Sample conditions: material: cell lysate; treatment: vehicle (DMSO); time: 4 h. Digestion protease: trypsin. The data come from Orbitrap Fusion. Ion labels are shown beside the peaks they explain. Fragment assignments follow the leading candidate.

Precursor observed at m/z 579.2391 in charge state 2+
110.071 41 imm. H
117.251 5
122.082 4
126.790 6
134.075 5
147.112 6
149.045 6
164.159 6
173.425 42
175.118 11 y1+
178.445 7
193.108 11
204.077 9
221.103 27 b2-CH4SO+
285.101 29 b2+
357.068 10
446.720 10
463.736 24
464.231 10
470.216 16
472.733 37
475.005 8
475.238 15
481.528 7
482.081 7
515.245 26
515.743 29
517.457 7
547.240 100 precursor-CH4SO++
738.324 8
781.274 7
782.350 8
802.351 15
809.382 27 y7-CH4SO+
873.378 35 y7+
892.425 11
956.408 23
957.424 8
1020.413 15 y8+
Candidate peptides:
1. HM(ox)AYETM(ox)SR 99%
PTMs: oxidation on M2 and oxidation on M7 | Chemical formula: C46H72N14O17S2 | Theoretical neutral mass: 1156.4641 Da | Precursor mass error: -0.4 ppm | Bonds covered: 3 of 8